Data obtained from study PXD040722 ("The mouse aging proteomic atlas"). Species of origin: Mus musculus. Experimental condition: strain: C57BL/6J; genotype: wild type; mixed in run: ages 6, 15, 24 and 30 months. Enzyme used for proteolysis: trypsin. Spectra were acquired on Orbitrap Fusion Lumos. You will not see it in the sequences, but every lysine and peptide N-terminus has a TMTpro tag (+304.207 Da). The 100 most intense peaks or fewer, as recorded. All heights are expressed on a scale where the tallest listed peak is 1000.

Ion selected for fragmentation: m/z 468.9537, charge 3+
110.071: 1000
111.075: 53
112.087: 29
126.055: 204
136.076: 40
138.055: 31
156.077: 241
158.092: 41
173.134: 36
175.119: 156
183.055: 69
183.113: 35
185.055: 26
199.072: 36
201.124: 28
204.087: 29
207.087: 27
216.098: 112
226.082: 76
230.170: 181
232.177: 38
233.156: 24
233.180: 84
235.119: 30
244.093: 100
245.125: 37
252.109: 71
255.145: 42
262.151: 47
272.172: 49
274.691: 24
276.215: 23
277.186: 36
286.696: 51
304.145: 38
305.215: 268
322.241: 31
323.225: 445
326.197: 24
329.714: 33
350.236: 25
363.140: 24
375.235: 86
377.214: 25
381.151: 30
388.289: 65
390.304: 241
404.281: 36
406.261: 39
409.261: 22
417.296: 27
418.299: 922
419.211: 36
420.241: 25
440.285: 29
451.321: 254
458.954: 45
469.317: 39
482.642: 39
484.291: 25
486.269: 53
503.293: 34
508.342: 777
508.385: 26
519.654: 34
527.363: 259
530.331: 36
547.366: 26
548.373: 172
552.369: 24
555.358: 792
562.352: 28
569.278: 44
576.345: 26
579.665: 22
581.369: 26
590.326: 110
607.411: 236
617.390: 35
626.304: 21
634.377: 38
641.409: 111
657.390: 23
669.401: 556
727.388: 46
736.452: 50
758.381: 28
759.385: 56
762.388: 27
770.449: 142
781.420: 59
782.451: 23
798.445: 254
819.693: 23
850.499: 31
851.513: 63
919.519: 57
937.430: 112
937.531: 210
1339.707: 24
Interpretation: LHNEVGK (0.99)
Modified residues: only the fixed ones | Elemental formula: C50[13C]14H107N13[15N]4O17 | Calculated monoisotopic mass: 1403.8382 Da | Precursor error: +0.8 ppm | Bond coverage: 6 of 6 | Protein match: ADP-ribosylation factor-binding protein GGA3 (Gga3, Q8BMI3) | Position in protein: 80-86 | Taxon: Mus musculus | Measured neutral mass: 1403.839 Da
Explained peaks:
- 110.071: immonium H
- 418.299: b1
- 555.358: b2
- 508.342: y2
- 669.401: b3
- 305.215: tag ion
- 527.363: a2
- 798.445: b4
- 451.321: y1
- 390.304: a1
- 607.411: y3
- 770.449: a4
- 216.098: internal NE-CO
- 641.409: a3
- 244.093: internal NE
- 226.082: internal NE-H2O
- 252.109: internal HN
- 781.420: b4-NH3
- 111.075: immonium H isotope
- 736.452: y4
- 850.499: y5
- 381.151: internal HNE
- 326.197: b3-H2O++
- 363.140: internal HNE-H2O